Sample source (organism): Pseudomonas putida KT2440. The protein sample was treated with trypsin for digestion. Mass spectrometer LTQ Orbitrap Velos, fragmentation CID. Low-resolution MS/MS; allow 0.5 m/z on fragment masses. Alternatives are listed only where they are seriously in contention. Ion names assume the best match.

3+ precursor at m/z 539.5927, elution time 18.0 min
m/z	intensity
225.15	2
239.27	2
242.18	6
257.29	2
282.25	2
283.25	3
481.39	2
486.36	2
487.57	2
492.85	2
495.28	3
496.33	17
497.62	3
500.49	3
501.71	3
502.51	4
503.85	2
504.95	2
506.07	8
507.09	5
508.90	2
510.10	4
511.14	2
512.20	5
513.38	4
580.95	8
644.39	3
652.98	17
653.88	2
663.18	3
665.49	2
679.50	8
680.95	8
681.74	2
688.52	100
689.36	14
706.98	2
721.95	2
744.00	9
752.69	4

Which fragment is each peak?
257.29 y2 +TH, 580.95 y10²⁺, 652.98 y12²⁺ +GS, 688.52 y13²⁺ +A, 242.18 b2 +IQ, 680.95 b13²⁺, 679.50 y13-H2O²⁺, 225.15 b2-NH3

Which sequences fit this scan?
1. IQAGSPAPEKHEDTH | very high

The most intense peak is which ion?
Peak m/z 688.52 -> y13²⁺: the last 13 residues (AGSPAPEKHEDTH), charge 2+.

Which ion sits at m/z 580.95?
Peak m/z 580.95 -> y10²⁺: the last 10 residues (PAPEKHEDTH), charge 2+.

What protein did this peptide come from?
Translational regulator CsrA (csrA, Q88G93), residues 51 to 65.